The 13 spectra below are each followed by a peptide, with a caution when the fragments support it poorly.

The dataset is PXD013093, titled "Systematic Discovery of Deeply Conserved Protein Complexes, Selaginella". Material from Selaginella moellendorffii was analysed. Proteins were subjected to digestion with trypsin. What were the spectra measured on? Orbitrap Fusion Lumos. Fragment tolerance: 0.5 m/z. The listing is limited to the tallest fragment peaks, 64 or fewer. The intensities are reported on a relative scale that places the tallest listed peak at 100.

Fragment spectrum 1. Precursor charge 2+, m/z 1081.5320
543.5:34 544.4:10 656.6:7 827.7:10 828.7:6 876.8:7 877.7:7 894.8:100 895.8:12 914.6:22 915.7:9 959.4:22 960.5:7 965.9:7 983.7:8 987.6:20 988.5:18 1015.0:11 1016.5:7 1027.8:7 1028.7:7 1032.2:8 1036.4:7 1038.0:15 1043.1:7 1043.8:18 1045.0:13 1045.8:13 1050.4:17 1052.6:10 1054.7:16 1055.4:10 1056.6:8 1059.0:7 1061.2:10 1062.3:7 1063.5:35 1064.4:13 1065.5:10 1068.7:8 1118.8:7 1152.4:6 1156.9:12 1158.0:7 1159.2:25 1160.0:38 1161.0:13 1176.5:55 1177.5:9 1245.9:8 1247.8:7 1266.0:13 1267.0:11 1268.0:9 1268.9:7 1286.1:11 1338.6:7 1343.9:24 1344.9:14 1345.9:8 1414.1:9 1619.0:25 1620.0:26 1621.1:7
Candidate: MIEPNYQELESGNIPVAEK as its M+1 isotope (confidence 0.99)
Modifications: none
Molecular formula: C94H149N23O33S
Calculated monoisotopic mass: 2160.0409 Da
Matched intensity: 41%
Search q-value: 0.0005
Peak annotations: {"894.8": "y16 2+", "543.5": "y5", "1620.0": "b14 isotope", "1619.0": "b14", "914.6": "y9", "959.4": "y17 2+", "987.6": "b8-H2O", "1043.8": "y10", "1045.0": "y10 isotope", "1156.9": "y11", "1286.1": "y12", "827.7": "y8", "544.4": "y5 isotope", "1414.1": "y13", "915.7": "y9 isotope", "1158.0": "y11 isotope", "1247.8": "b10", "1118.8": "b9", "876.8": "b7", "656.6": "y6", "828.7": "y8 isotope"}

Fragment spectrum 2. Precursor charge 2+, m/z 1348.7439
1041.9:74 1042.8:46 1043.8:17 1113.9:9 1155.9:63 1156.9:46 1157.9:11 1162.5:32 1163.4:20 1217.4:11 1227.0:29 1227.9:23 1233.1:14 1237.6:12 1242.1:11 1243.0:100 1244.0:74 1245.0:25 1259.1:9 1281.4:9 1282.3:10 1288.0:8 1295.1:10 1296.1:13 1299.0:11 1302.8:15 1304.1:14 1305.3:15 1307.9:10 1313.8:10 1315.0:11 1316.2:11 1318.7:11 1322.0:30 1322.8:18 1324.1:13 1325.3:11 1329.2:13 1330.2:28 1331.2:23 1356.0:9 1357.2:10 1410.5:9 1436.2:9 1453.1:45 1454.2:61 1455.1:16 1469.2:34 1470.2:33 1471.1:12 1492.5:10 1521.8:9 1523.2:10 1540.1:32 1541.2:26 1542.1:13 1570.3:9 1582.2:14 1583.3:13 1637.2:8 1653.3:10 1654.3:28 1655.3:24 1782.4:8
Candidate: GFQVAPAELEALLISNPSIADAAVVAK as its M+2 isotope (confidence 0.70)
Peak annotations: {"1243.0": "y13", "1041.9": "y11", "1244.0": "y13 isotope", "1155.9": "y12", "1156.9": "y12 isotope", "1453.1": "b14", "1469.2": "y15", "1470.2": "y15 isotope", "1540.1": "b15", "1322.0": "b13-H2O", "1227.0": "b12", "1654.3": "b16", "1541.2": "b15 isotope", "1655.3": "b16 isotope", "1227.9": "b12 isotope", "1322.8": "b13-H2O isotope", "1582.2": "y16", "1583.3": "y16 isotope", "1653.3": "y17", "1113.9": "b11", "1356.0": "y14", "1782.4": "y18", "1637.2": "b16-NH3"}

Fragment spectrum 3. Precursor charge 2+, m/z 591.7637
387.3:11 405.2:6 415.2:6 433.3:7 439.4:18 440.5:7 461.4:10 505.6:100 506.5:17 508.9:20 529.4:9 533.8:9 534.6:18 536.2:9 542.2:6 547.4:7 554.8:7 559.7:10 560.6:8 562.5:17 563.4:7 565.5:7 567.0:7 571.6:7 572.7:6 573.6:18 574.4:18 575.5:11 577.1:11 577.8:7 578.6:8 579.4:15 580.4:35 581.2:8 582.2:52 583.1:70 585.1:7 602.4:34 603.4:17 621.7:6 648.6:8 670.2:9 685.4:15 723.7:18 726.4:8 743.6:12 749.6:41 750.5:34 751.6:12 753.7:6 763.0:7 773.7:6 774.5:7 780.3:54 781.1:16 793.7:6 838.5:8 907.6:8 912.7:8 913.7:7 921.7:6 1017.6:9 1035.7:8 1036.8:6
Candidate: DGPYFYYEK as its M+1 isotope (confidence 0.99)
Modifications: none
Molecular formula: C58H72N10O17
Calculated monoisotopic mass: 1180.5077 Da
Matched intensity: 37%
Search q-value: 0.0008
Peak annotations: {"505.6": "y7 2+", "582.2": "precursor-H2O 2+", "749.6": "y5", "580.4": "b5", "602.4": "y4", "439.4": "y3", "603.4": "y4 isotope", "743.6": "b6", "533.8": "y8 2+", "1017.6": "b8-H2O", "581.2": "b5 isotope", "1035.7": "b8", "433.3": "b4", "1036.8": "b8 isotope", "415.2": "b4-H2O"}

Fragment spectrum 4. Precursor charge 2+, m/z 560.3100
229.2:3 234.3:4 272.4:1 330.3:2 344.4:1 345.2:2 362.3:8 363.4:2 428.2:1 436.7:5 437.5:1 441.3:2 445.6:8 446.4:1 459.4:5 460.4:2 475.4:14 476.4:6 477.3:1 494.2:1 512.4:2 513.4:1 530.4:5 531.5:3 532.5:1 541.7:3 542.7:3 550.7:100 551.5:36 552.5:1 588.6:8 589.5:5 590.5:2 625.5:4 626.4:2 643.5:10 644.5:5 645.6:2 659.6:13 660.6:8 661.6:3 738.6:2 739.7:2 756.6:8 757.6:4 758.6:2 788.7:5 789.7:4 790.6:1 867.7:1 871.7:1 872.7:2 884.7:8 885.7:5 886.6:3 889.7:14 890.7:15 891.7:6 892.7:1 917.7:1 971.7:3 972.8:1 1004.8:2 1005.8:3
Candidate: LDTEALLQSK as its M+2 isotope (confidence 0.99)
Modifications: none
Molecular formula: C48H84N12O18
Calculated monoisotopic mass: 1116.6027 Da
Matched intensity: 66%
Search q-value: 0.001
Peak annotations: {"550.7": "precursor-H2O 2+", "475.4": "y4", "889.7": "y8", "659.6": "y6", "643.5": "b6", "362.3": "y3", "588.6": "y5", "756.6": "b7", "445.6": "y8 2+", "884.7": "b8", "476.4": "y4 isotope", "459.4": "b4", "530.4": "b5", "644.5": "b6 isotope", "788.7": "y7", "885.7": "b8 isotope", "757.6": "b7 isotope", "234.3": "y2", "625.5": "b6-H2O", "229.2": "b2", "971.7": "b9", "531.5": "b5 isotope", "363.4": "y3 isotope", "441.3": "b4-H2O", "460.4": "b4 isotope", "972.8": "b9 isotope"}

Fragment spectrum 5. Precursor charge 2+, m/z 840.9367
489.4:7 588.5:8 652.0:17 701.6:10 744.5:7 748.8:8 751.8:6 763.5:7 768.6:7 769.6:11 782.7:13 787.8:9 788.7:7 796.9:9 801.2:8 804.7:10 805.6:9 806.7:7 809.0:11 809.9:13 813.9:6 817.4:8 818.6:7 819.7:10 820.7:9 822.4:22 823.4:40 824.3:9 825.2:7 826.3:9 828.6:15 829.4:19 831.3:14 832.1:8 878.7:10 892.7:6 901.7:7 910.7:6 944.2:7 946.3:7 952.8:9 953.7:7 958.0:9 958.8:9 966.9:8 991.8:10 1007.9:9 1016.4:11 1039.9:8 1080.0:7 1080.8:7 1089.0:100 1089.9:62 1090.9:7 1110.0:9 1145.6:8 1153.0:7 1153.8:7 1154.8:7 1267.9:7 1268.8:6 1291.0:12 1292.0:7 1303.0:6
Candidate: AIDINNSGISSFTVNK as its M+1 isotope (confidence 0.65)
Peak annotations: {"831.3": "precursor-H2O 2+"}

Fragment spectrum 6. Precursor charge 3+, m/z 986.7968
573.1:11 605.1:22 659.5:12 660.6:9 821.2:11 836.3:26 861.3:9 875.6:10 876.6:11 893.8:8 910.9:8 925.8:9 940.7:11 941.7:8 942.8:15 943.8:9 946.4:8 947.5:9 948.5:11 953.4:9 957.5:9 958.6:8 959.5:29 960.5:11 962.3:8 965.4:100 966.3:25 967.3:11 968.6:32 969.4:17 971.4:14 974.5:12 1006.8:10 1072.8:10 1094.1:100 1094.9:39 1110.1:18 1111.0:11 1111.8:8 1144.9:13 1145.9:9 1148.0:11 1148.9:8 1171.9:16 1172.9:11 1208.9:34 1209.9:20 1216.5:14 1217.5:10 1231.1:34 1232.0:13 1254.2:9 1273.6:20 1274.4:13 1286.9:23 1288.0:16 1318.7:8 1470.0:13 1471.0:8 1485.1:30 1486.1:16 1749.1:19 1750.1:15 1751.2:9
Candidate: GGLALNHDFFVDFGEEPN(deam)GPALAHEM(ox)R as its M+1 isotope (confidence 0.75)
Peak annotations: {"1286.9": "b12", "1749.1": "b16", "1171.9": "b11", "1288.0": "b12 isotope", "1750.1": "b16 isotope", "659.5": "y5", "1172.9": "b11 isotope", "940.7": "y8", "1072.8": "b10", "925.8": "b9", "1254.2": "b24 2+", "941.7": "y8 isotope"}

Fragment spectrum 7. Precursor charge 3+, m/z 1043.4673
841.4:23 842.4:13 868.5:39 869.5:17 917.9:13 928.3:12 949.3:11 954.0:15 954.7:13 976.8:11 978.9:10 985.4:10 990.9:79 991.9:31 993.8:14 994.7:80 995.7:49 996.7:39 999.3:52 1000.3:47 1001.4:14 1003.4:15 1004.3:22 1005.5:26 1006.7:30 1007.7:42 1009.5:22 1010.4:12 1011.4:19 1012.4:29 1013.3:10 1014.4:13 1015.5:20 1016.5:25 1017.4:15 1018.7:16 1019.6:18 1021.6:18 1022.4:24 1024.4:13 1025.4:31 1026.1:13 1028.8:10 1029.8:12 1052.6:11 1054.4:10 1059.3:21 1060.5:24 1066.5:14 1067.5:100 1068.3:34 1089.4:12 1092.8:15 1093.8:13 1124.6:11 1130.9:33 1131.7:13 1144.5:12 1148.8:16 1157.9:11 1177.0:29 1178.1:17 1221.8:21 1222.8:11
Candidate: EGEGHFGWTFPSSDNEEPGAQPDPINNAK as its M+1 isotope (confidence 0.75)
Peak annotations: {"1067.5": "y10", "990.9": "y19 2+", "868.5": "y8", "1068.3": "y10 isotope", "1130.9": "b21 2+", "1221.8": "y12", "869.5": "y8 isotope", "954.0": "b17 2+", "1124.6": "y11", "1222.8": "y12 isotope"}

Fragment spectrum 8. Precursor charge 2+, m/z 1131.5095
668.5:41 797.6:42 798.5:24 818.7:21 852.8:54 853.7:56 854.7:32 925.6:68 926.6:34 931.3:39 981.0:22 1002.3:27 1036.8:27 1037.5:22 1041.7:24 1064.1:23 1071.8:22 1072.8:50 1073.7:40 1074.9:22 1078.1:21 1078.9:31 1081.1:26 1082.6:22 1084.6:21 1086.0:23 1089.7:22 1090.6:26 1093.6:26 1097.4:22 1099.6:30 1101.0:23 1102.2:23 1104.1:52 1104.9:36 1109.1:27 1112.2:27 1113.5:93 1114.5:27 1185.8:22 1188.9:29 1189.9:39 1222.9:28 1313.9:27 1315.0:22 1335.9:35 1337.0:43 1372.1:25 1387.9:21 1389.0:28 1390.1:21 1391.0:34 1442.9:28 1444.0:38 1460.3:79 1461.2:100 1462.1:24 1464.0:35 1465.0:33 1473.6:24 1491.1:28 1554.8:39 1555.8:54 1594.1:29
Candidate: DEFVEVVEQLM(ox)GAESGDSFR as its M+2 isotope (confidence 0.55)
Peak annotations: {"925.6": "y9", "1072.8": "y10", "797.6": "y7", "668.5": "y6", "1073.7": "y10 isotope", "1335.9": "b11", "1464.0": "b13", "926.6": "y9 isotope", "1465.0": "b13 isotope", "1188.9": "b10", "1442.9": "y13", "1313.9": "y12", "798.5": "y7 isotope", "1185.8": "y11", "1315.0": "y12 isotope", "818.7": "b7"}

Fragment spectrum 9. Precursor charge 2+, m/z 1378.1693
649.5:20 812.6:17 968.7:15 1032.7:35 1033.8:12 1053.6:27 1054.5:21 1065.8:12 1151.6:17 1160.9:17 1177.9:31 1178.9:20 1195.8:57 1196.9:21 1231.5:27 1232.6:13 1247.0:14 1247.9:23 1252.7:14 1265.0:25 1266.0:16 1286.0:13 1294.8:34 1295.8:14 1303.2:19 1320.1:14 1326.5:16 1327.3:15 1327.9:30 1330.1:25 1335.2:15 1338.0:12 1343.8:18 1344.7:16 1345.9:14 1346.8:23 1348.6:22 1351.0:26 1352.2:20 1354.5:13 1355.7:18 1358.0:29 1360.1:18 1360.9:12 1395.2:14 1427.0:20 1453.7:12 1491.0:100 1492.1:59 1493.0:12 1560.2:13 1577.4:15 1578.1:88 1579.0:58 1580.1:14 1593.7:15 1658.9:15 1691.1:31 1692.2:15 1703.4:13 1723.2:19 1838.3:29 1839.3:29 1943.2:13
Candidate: ALDFNLGWFLSPVVYGYYPETM(ox)R as its M+1 isotope (confidence 0.90)
Modifications: oxidation on M22
Molecular formula: C132H184N28O35S
Calculated monoisotopic mass: 2753.3200 Da
Matched intensity: 55%
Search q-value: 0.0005
Species: Selaginella moellendorffii
Peak annotations: {"1491.0": "y12", "1578.1": "y13", "1492.1": "y12 isotope", "1579.0": "y13 isotope", "1195.8": "y9", "1032.7": "y8", "1294.8": "y10", "1691.1": "y14", "1177.9": "b10", "1839.3": "y15 isotope", "1838.3": "y15", "1265.0": "b11", "1247.9": "b11-NH3", "1196.9": "y9 isotope", "649.5": "y5", "1178.9": "b10 isotope", "1723.2": "b15", "1160.9": "b10-NH3", "812.6": "y6", "1266.0": "b11 isotope", "1692.2": "y14 isotope", "1295.8": "y10 isotope", "1943.2": "b17", "1560.2": "b14", "1286.0": "y21 2+", "1033.8": "y8 isotope"}

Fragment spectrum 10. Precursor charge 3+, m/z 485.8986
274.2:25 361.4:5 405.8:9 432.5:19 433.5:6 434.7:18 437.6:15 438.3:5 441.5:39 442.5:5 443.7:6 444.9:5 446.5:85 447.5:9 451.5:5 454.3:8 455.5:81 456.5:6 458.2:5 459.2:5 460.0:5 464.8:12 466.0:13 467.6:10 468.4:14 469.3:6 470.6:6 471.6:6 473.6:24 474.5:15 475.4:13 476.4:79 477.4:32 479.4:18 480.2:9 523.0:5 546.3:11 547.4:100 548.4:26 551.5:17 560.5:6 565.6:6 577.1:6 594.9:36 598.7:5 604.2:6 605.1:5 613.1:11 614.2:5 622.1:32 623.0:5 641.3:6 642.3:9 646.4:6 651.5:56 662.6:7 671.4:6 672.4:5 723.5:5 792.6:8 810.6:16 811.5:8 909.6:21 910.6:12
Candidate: NVIHGSDSVAN(deam)GER (confidence 0.98)
Modifications: deamidation on N11
Molecular formula: C58H94N20O24
Calculated monoisotopic mass: 1454.6750 Da
Matched intensity: 50%
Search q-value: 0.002
Peak annotations: {"547.4": "y5", "446.5": "b9-H2O 2+ or b4-H2O", "455.5": "b9 2+", "476.4": "y4", "477.4": "y4 isotope", "622.1": "y12 2+", "909.6": "b9", "810.6": "b8", "468.4": "y9 2+", "910.6": "b9 isotope", "613.1": "y12-H2O 2+", "405.8": "b8 2+", "811.5": "b8 isotope", "577.1": "b12 2+", "646.4": "y6", "565.6": "y11 2+", "361.4": "y3", "723.5": "b7"}

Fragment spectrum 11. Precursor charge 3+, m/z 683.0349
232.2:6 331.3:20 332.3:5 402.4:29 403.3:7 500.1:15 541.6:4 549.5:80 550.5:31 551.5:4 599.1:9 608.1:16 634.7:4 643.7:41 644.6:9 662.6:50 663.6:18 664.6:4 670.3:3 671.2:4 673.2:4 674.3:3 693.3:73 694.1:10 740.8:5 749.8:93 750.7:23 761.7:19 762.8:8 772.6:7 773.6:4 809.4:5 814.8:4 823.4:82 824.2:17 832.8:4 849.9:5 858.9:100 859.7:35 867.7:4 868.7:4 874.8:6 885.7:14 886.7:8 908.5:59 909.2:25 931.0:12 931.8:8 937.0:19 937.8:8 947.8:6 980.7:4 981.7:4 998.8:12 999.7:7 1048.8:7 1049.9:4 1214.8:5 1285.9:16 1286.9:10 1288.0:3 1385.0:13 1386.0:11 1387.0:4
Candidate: VSIDN(deam)GGEIITDAVLFAVGR (confidence 0.90)
Modifications: deamidation on N5
Molecular formula: C90H147N23O31
Calculated monoisotopic mass: 2046.0633 Da
Matched intensity: 69%
Species: Selaginella moellendorffii
Peak annotations: {"858.9": "b17 2+", "749.8": "b15 2+", "823.4": "b16 2+", "549.5": "y5", "693.3": "b14 2+", "908.5": "b18 2+", "662.6": "y6", "643.7": "b13 2+", "550.5": "y5 isotope", "402.4": "y4", "331.3": "y3", "761.7": "y7", "937.0": "b19 2+", "663.6": "y6 isotope", "931.0": "y18 2+", "762.8": "y7 isotope", "1048.8": "y10", "403.3": "y4 isotope", "874.8": "y17 2+", "232.2": "y2", "947.8": "y9", "832.8": "y8", "1049.9": "y10 isotope", "868.7": "b9-H2O"}

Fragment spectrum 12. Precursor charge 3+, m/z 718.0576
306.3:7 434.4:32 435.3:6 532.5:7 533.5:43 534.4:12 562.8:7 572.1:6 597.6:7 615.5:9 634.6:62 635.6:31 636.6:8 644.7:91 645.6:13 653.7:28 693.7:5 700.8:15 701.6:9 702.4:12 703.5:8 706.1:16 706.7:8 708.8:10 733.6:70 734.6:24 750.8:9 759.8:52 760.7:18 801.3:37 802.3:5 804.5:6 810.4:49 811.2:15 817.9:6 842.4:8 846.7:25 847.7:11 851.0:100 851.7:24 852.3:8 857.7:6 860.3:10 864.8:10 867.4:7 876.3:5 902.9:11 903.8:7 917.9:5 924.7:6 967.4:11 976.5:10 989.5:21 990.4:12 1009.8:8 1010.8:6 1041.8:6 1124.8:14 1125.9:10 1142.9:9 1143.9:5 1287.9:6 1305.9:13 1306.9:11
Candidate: VTEATINQALTYLVTVQMR as its M+1 isotope (confidence 0.85) / VTEATIN(deam)QALTYLVTVQMR (confidence 0.10)
The 1 Da shift has two readings: isotope or deamidation.
Modifications: none
Molecular formula: C94H159N25O30S
Calculated monoisotopic mass: 2150.1405 Da
Matched intensity: 76%
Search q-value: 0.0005
Peak annotations (top candidate): {"851.0": "b16-H2O 2+", "644.7": "b12-H2O 2+", "733.6": "y6", "634.6": "y5", "759.8": "b14 2+", "810.4": "b15 2+", "533.5": "y4", "801.3": "b15-H2O 2+", "434.4": "y3", "635.6": "y5 isotope", "653.7": "b12 2+", "846.7": "y7", "734.6": "y6 isotope", "989.5": "b18 2+", "1124.8": "b11-H2O", "1305.9": "b12", "534.4": "y4 isotope", "847.7": "y7 isotope", "967.4": "y17-H2O 2+", "902.9": "y16-H2O 2+", "1306.9": "b12 isotope", "1125.9": "b11-H2O isotope", "615.5": "b6", "1142.9": "b11", "750.8": "b14-H2O 2+", "1009.8": "y8", "306.3": "y2", "867.4": "y15-H2O 2+", "597.6": "b6-H2O", "435.3": "y3 isotope", "1287.9": "b12-H2O", "572.1": "b11 2+", "857.7": "b8", "1041.8": "b10", "1010.8": "y8 isotope", "876.3": "y15 2+", "1143.9": "b11 isotope"}

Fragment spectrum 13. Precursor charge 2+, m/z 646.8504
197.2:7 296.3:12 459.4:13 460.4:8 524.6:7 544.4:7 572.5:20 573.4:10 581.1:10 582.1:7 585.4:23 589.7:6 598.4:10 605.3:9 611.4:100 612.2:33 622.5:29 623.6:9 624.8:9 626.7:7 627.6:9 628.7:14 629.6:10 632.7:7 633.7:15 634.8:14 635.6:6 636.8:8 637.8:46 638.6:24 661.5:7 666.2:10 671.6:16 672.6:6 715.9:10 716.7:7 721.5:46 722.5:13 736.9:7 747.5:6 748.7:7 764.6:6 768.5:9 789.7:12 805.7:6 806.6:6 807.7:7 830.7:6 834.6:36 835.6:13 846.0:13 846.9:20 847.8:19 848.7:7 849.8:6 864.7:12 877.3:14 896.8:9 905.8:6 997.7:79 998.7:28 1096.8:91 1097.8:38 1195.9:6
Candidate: PVVYLVNMTEK (confidence 0.99)
Modifications: none
Molecular formula: C59H97N13O17S
Calculated monoisotopic mass: 1291.6846 Da
Matched intensity: 51%
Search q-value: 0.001
Species: Selaginella moellendorffii
Peak annotations: {"1096.8": "y9", "997.7": "y8", "721.5": "y6", "637.8": "precursor-H2O 2+", "1097.8": "y9 isotope", "834.6": "y7", "622.5": "y5", "998.7": "y8 isotope", "572.5": "b5", "671.6": "b6", "459.4": "b4", "835.6": "y7 isotope", "722.5": "y6 isotope", "296.3": "b3", "573.4": "b5 isotope", "605.3": "y5-NH3", "768.5": "b7-NH3", "623.6": "y5 isotope", "197.2": "b2", "544.4": "a5", "672.6": "b6 isotope", "1195.9": "y10"}